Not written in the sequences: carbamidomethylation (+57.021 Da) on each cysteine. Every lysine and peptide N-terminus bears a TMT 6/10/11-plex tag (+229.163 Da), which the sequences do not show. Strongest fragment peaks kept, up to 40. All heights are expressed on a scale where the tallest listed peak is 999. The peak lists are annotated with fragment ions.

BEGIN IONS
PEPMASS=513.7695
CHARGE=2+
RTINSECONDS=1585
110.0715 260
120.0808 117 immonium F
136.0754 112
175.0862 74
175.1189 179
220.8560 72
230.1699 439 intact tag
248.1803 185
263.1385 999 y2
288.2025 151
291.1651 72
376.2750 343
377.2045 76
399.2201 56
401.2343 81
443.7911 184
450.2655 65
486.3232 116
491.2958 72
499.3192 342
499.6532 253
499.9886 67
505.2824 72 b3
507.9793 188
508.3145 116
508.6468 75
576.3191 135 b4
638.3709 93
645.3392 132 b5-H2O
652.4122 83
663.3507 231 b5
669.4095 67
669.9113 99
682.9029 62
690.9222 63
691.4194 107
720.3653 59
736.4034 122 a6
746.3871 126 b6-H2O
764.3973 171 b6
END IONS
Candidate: STSASTPF
Probability correct: 95%
Mods: only the fixed ones | Chemical formula: C42[13C]4H72N9[15N]O16 | Bond coverage: 4 of 7 | Neutral mass: 1025.524 Da | Cleavage: one end was not made by the enzyme

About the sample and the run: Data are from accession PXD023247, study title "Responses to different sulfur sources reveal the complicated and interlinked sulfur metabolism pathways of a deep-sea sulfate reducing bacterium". Material from Oceanidesulfovibrio marinus was analysed. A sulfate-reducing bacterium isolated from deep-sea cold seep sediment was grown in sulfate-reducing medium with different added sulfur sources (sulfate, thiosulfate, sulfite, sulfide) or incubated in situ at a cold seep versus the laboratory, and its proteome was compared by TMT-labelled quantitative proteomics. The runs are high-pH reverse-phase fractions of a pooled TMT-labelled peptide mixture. Sample details: run type: fraction series; strain: CS1; material: cells. The digest was prepared with trypsin. MS2 spectra: HCD, acquired on Q Exactive Plus.